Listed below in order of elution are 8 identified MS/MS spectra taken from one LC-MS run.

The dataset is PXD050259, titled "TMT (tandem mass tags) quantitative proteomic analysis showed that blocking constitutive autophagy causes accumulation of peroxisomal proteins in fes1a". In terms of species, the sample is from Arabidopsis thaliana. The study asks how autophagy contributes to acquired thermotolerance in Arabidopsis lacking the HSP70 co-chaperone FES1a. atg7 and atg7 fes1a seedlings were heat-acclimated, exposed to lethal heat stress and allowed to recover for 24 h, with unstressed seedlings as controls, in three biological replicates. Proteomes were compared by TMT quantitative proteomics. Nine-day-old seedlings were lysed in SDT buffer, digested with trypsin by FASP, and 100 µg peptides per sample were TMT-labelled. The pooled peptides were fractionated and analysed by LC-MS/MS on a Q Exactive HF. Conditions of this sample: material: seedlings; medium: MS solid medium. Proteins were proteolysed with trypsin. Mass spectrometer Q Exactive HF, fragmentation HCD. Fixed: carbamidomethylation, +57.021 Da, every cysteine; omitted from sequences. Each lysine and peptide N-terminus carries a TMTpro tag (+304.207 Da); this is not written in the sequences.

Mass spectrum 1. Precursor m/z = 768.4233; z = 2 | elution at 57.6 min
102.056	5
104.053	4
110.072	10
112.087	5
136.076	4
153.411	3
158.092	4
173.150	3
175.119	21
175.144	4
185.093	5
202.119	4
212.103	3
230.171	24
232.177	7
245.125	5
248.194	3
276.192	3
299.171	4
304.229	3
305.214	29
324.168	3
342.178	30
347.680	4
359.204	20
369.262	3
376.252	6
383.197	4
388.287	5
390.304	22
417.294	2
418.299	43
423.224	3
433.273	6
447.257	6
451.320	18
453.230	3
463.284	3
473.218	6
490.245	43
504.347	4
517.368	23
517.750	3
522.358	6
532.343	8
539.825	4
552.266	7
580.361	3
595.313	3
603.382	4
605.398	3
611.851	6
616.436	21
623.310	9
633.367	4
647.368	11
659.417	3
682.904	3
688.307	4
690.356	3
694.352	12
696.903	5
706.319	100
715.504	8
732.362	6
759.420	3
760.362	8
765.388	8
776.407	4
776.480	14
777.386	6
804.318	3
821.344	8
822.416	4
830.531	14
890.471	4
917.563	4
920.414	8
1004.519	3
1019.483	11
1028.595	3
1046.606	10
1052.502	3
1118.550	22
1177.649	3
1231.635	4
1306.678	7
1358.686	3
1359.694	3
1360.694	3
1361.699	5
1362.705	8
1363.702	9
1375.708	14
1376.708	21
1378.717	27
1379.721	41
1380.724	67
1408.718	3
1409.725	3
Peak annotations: 706.319 y6, 490.245 y4, 418.299 b1, 342.178 y3-NH3, 305.214 intact tag, 517.368 b2, 390.304 a1, 1118.550 y10, 175.119 y1, 616.436 b3, 359.204 y3, 830.531 b5, 1019.483 y9, 1046.606 b7, 920.414 y8, 821.344 y7, 715.504 b4, 473.218 y4-NH3, 185.093 int(PS), 102.056 imm E, 112.087 imm R-NH3, 245.125 y2-NH3, 104.053 imm M, 688.307 y6-H2O, 917.563 b6, 158.092 y1-NH3, 1028.595 b7-H2O, 1177.649 b8, 759.420 prec-H2O 2+, 804.318 y7-NH3
Likeliest peptide: IVVVDSEMPSR - very high

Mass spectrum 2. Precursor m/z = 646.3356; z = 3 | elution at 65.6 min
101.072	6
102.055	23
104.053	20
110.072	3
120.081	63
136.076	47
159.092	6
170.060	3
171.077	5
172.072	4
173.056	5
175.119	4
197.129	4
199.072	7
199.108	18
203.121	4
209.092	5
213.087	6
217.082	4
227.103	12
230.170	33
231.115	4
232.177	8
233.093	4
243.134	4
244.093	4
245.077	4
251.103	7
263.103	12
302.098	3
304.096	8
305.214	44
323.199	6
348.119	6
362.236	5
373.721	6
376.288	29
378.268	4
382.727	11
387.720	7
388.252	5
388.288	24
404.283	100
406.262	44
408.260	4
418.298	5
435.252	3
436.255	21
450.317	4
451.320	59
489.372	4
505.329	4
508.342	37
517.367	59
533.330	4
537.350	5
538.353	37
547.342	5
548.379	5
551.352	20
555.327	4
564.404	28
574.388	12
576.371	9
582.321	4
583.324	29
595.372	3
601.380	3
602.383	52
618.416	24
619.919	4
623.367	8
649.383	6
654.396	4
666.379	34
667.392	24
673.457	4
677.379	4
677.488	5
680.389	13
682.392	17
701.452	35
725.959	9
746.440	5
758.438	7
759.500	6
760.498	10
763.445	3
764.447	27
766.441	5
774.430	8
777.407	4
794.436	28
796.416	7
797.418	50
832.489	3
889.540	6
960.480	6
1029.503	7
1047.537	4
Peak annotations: 404.283 b1, 120.081 imm F, 451.320 y1, 305.214 intact tag, 508.342 y2, 666.379 b3, 376.288 a1, 794.436 b4, 551.352 b2, 680.389 y4, 623.367 y3, 101.072 imm Q, 766.441 a4, 777.407 b4-NH3
Likeliest peptide: VFDQFDSNGDGK - very high

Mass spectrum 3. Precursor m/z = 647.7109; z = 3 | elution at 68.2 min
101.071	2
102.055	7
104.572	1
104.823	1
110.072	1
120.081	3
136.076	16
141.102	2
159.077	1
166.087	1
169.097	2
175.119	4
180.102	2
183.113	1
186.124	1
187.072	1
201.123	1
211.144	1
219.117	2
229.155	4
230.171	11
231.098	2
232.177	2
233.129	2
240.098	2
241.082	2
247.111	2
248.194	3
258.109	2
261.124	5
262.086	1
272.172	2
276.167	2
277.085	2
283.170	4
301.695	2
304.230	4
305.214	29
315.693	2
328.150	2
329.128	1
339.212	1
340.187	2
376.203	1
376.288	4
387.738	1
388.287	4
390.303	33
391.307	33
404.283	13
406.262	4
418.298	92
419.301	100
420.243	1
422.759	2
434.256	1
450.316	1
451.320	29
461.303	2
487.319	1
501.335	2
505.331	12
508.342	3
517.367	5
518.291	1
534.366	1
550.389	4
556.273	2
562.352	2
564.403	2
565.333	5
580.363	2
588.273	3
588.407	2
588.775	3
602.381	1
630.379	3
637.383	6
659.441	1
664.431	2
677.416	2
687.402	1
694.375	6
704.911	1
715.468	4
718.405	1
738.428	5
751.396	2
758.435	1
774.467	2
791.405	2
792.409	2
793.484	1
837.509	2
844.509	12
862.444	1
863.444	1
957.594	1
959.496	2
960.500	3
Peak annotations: 451.320 y1, 305.214 intact tag, 505.331 b2, 844.509 b5, 102.055 imm E, 637.383 y3, 738.428 y4, 715.468 b4, 406.262 b1, 580.363 y2, 562.352 y2-H2O, 487.319 b2-H2O, 957.594 b6, 602.381 b3
Likeliest peptide: TVPLEIM(ox)VTGEK - high
Apparently also in the isolation window: LM(ox)ADAASPACILETR, charge 3, m/z 647.00; its peaks: 175.119 y1, 276.167 y2, 518.291 y4, 565.333 b2, 751.396 b4, 791.405 y6, 862.444 y7, 959.496 y8

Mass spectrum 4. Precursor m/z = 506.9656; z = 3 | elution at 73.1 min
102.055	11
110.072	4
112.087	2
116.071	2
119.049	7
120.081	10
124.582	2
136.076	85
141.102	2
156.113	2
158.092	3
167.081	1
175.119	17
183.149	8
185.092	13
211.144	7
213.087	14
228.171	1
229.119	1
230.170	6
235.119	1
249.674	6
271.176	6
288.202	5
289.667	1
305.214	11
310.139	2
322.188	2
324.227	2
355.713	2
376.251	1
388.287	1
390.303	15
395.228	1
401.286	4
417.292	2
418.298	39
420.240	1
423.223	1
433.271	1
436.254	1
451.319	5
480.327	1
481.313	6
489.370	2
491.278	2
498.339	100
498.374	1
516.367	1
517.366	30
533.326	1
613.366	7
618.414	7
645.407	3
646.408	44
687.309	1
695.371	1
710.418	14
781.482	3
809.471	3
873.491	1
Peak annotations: 498.339 y4, 136.076 imm Y, 646.408 b3, 418.298 b1, 517.366 b2, 175.119 y1, 390.303 a1, 213.087 int(PD), 710.418 y6, 185.092 int(PD-CO), 305.214 intact tag, 102.055 imm E, 183.149 int(PI-CO), 211.144 int(PI), 618.414 a3, 613.366 y5, 271.176 y2-NH3, 481.313 y4-NH3, 249.674 y4 2+, 288.202 y2, 401.286 y3, 158.092 y1-NH3, 809.471 b4, 781.482 a4, 489.370 a2, 355.713 y6 2+, 324.227 int(PIL), 310.139 int(PDP), 112.087 imm R-NH3, 480.327 y4-H2O, 423.223 int(PDPI), 229.119 int(VE)
Likeliest peptide: IVEYPDPILR - very high

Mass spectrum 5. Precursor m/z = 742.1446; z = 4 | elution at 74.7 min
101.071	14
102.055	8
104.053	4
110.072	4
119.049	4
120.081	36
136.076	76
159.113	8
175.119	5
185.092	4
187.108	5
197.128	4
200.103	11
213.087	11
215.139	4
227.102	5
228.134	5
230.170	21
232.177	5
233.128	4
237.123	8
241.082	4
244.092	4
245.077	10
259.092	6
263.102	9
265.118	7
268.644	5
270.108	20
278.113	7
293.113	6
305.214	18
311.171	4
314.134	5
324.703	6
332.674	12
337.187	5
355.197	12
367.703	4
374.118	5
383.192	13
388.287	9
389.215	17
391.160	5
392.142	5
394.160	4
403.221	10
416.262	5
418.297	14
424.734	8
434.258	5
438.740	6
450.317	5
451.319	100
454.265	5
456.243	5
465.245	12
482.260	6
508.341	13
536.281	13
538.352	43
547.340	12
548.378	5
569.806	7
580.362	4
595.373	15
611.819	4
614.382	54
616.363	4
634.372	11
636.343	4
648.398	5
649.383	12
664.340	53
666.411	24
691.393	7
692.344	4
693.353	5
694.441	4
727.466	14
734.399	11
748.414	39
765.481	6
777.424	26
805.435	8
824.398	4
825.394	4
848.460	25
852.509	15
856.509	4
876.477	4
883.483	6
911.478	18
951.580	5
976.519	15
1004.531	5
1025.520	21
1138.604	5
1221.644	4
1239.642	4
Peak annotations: 451.319 y1, 136.076 imm Y, 538.352 y2, 748.414 b5, 666.411 y3, 1025.520 b7, 270.108 int(PDG), 911.478 b6, 305.214 intact tag, 852.509 y5, 101.071 imm Q, 418.297 b1, 383.192 int(PDGL), 547.340 b2, 649.383 y3-NH3, 634.372 b3, 102.055 imm E, 691.393 b4, 278.113 int(GGY), 883.483 a6, 324.703 y3-H2O 2+, 482.260 int(PDGLV), 765.481 y4, 648.398 y3-H2O, 951.580 y6, 314.134 int(TPD), 1138.604 b8, 616.363 b3-H2O, 394.160 int(TYE), 1239.642 b9, 1221.644 b9-H2O
Likeliest peptide: LESGGYNLTYETPDGLVSVQSK - very high
Apparently also in the isolation window: CAQLAQFDEELYK, charge 3, m/z 741.72; its peaks: 536.281 b2, 614.382 y2, 664.340 b3, 727.466 y3, 777.424 b4, 848.460 b5, 856.509 y4, 976.519 b6

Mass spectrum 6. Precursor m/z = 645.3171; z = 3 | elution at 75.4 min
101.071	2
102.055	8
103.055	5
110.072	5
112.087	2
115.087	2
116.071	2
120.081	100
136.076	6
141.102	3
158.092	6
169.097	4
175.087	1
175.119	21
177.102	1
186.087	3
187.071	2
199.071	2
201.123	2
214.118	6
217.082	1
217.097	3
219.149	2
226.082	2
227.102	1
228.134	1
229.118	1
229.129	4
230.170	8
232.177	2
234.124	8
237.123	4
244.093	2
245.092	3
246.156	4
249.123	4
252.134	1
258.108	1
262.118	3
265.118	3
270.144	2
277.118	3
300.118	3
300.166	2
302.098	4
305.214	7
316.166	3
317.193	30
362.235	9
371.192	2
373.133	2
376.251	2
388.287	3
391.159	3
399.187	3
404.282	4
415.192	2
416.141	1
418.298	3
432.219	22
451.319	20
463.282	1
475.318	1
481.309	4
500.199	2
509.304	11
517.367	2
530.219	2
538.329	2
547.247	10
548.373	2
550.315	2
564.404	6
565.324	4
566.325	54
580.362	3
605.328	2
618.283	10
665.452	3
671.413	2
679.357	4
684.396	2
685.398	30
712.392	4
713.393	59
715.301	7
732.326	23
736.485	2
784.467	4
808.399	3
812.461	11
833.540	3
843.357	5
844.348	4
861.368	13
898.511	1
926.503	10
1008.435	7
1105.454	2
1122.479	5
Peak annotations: 120.081 imm F, 713.393 b4, 566.325 b3, 685.398 a4, 317.193 y3, 732.326 y7, 432.219 y4, 175.119 y1, 861.368 y8, 812.461 b5, 509.304 b2, 618.283 y6, 926.503 b6, 547.247 y5, 362.235 b1, 102.055 imm E, 234.124 int(NF-CO), 305.214 intact tag, 715.301 y7-NH3, 1008.435 y9, 158.092 y1-NH3, 214.118 int(VN), 1122.479 y10, 843.357 y8-H2O, 229.129 y2-NH3, 249.123 int(FE-CO), 246.156 y2, 302.098 int(ADD), 481.309 a2, 844.348 y8-NH3, 784.467 a5, 262.118 int(NF), 277.118 int(FE), 391.159 int(NFE), 186.087 int(NA), 265.118 y5-H2O 2+, 226.082 int(EN-H2O), 1105.454 y10-NH3, 187.071 int(AD), 300.166 y3-NH3, 244.093 int(EN), 112.087 imm R-NH3, 415.192 y4-NH3, 538.329 a3, 530.219 y5-NH3, 373.133 int(ADDA), 416.141 int(NADD), 898.511 a6, 258.108 int(DAA)
Likeliest peptide: GFGFVNFENADDAAR - very high

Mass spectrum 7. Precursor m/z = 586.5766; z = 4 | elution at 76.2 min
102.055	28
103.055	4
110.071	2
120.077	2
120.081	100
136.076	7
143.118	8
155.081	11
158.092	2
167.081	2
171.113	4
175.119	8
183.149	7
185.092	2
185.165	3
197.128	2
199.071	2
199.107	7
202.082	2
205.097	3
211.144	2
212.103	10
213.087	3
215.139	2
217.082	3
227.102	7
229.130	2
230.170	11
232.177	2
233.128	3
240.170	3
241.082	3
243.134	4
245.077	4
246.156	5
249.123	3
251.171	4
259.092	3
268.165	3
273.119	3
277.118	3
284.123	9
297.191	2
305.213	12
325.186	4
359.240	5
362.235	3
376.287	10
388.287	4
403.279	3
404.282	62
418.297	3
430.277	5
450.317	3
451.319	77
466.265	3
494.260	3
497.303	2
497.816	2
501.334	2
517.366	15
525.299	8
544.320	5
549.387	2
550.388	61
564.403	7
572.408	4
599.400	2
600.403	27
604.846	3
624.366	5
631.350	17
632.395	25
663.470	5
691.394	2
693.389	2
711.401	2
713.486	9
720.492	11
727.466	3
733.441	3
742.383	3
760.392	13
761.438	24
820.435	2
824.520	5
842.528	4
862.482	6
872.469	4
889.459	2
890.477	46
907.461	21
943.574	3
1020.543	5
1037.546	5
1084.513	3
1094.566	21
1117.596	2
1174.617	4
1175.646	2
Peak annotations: 120.081 imm F, 404.282 b1, 102.055 imm E, 600.403 b3, 907.461 y8, 631.350 y6, 760.392 y7, 305.213 intact tag, 376.287 a1, 284.123 int(PEG), 713.486 b4, 175.119 y1, 246.156 y2, 544.320 y5, 359.240 y3, 824.520 b5-H2O, 1020.543 y9, 430.277 y4, 842.528 b5, 1174.617 y11, 572.408 a3, 943.574 b6, 742.383 y7-H2O, 494.260 int(PEGPI), 273.119 int(SNA), 268.165 int(GPI), 501.334 b2, 1117.596 y10, 158.092 y1-NH3, 229.130 y2-NH3
Likeliest peptide: VPVLETPEGPIFESNAIAR - very high
Apparently also in the isolation window: VLDEEFGIVK, charge 3, m/z 586.35; its peaks: 451.319 y1, 517.366 b2, 550.388 y2, 632.395 b3, 663.470 y3, 720.492 y4, 761.438 b4, 890.477 b5, 1037.546 b6, 1094.566 b7

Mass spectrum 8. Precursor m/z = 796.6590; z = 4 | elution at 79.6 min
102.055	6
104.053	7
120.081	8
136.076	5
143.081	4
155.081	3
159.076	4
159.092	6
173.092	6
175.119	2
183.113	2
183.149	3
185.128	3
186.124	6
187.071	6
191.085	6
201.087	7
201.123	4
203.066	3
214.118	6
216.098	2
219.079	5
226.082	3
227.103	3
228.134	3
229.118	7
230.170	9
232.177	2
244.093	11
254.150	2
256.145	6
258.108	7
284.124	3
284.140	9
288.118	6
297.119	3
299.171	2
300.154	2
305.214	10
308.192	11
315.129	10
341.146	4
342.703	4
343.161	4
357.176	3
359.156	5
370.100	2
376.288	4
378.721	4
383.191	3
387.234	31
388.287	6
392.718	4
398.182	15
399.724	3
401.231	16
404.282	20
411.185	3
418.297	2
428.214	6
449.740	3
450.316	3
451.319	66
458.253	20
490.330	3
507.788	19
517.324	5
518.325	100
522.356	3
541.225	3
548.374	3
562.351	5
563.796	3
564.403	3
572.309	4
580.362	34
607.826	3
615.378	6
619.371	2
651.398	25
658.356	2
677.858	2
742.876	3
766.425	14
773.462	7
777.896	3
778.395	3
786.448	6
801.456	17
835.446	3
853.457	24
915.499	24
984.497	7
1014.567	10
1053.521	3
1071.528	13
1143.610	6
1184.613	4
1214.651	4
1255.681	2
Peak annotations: 518.325 b2, 451.319 y1, 580.362 y2, 651.398 y3, 853.457 y5, 915.499 b5, 404.282 b1, 801.456 b4, 398.182 int(NPW), 766.425 y4, 1071.528 y7, 244.093 int(NE), 305.214 intact tag, 1014.567 b6, 315.129 int(NEA), 284.140 int(PW), 984.497 y6, 104.053 imm M, 229.118 int(VE), 773.462 a4, 201.087 int(EA), 258.108 int(GEA), 1143.610 b7, 615.378 b3, 102.055 imm E, 288.118 int(TGE), 187.071 int(GE), 159.092 imm W, 428.214 int(EALN), 256.145 int(PW-CO), 191.085 int(SM-CO), 186.124 int(NV-CO), 214.118 int(NV), 173.092 int(AT), 219.079 int(SM), 562.351 y2-H2O, 359.156 int(EATG), 343.161 int(NVE), 159.076 int(TG), 1184.613 y8, 376.288 a1, 201.123 int(LS), 1214.651 b8, 228.134 int(LN), 835.446 y5-H2O, 226.082 int(NE-H2O), 297.119 int(NEA-H2O), 203.066 int(SD), 490.330 a2, 155.081 int(AT-H2O), 1053.521 y7-H2O, 185.128 int(AL), 357.176 int(LNE), 299.171 int(ALN), 300.154 int(VEA), 183.113 int(LS-H2O), 216.098 int(NE-CO)
Likeliest peptide: VNPWNVEATGEALNEALSMSDAEK - very high